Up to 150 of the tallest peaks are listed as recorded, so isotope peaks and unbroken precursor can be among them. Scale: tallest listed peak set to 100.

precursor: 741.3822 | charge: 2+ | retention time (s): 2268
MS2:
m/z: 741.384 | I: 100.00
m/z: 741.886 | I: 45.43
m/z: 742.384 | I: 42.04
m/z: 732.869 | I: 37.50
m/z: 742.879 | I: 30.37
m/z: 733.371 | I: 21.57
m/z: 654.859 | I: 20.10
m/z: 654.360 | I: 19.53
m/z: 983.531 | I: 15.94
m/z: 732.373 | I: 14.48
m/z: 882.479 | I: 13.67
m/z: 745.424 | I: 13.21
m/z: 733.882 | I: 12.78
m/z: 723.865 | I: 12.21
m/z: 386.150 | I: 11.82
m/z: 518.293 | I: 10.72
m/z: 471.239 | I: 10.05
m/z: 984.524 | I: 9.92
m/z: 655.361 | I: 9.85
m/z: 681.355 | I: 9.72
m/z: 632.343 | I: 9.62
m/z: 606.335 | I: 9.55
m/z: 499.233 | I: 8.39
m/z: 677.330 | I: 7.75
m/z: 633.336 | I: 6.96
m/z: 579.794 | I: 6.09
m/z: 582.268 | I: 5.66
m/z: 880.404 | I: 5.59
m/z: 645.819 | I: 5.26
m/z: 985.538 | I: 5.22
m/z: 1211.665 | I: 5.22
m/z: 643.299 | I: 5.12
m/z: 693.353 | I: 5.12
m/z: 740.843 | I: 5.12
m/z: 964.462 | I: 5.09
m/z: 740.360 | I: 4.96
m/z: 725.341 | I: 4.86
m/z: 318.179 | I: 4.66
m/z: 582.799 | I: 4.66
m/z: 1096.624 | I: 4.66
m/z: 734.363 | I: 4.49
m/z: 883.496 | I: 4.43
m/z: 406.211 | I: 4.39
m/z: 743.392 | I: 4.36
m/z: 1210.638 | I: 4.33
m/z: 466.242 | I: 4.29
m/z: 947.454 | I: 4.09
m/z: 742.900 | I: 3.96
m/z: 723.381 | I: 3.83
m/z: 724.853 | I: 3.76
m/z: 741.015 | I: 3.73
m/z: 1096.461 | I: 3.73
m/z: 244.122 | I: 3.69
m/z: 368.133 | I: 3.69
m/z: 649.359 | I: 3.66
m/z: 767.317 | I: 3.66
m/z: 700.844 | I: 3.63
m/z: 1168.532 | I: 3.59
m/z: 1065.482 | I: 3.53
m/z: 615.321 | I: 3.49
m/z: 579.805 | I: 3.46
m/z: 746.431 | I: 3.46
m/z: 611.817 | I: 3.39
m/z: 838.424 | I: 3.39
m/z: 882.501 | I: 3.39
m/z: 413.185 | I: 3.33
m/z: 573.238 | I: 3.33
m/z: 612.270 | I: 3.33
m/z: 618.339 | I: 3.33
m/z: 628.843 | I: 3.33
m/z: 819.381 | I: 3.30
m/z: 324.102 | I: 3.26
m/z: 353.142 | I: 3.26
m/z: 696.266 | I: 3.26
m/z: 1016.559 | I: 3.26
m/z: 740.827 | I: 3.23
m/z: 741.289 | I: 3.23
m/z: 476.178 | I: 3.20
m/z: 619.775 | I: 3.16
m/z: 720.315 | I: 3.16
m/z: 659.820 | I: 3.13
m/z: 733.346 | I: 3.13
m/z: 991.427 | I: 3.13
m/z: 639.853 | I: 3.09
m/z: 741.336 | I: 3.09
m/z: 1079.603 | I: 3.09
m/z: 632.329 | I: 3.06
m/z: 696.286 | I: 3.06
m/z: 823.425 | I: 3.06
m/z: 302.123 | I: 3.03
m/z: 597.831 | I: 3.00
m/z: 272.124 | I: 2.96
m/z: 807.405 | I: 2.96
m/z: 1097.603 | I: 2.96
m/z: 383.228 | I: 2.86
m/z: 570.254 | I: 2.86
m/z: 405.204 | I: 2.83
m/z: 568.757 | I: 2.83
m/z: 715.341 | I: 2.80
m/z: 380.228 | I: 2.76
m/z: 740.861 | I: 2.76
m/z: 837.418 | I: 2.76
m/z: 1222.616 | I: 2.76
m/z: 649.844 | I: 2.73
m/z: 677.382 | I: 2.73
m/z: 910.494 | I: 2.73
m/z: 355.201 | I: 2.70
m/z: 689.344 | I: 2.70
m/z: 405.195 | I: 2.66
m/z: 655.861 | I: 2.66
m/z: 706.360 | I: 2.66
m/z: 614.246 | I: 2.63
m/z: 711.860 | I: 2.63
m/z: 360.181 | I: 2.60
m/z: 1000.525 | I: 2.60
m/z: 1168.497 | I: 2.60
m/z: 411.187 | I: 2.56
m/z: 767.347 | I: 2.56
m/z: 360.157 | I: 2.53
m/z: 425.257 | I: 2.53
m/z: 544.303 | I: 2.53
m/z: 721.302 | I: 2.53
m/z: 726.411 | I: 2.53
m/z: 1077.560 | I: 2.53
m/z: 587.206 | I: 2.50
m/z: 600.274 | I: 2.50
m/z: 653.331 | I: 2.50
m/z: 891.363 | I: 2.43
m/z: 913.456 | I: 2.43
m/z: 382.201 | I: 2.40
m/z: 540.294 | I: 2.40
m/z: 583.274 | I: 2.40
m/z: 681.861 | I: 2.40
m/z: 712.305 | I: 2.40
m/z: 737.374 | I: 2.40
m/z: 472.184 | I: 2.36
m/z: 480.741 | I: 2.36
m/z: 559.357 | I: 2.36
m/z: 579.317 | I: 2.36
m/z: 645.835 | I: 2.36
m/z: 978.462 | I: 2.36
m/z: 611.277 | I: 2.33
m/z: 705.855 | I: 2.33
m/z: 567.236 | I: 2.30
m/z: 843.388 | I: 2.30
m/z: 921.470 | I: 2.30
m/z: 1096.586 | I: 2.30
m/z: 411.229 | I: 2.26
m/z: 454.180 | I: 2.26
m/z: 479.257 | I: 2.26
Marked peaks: 318.179 y3, 368.133 b3-H2O, 386.150 b3, 405.204 y4, 466.242 int. NLTH, 471.239 a4, 499.233 b4, 518.293 y5, 540.294 y10-NH3++, 582.268 b5-H2O, 582.799 b10++, 583.274 b5-H2O isotope, 600.274 b5, 615.321 y6-NH3, 632.343 y6, 645.835 y12-NH3++, 654.360 y12++, 654.859 y12++ isotope, 655.361 y12++ 2nd isotope, 655.861 y12++ 3rd isotope, 659.820 b12-NH3++, 720.315 b6-NH3, 732.373 p-H2O++, 732.869 p-NH3++, 733.371 p-NH3++ isotope, 741.384 p++, 741.886 p++ isotope, 742.384 p++ 2nd isotope, 742.879 p++ 3rd isotope, 745.424 y7, 746.431 y7 isotope, 882.479 y8, 947.454 b8-NH3, 964.462 b8, 983.531 y9, 1077.560 b9, 1079.603 y10-NH3, 1096.624 y10, 1210.638 y11
Top candidate: C(pam)PNLTHLNLSGNK [confident]
Modifications: propionamide on C1
Elemental formula: C62H104N20O20S
Calculated monoisotopic mass: 1480.7456 Da
Mass error: +2.8 ppm
Share of listed intensity explained: 56%
Bonds covered: 10 of 12

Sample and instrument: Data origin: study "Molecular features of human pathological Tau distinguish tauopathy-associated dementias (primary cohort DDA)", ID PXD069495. Sample from Homo sapiens. Conditions of this sample: material: cerebral cortex; clinical group: chronic traumatic encephalopathy; extract: sarkosyl-insoluble fraction. Peptides were generated by digestion with trypsin. Instrument | timsTOF Pro.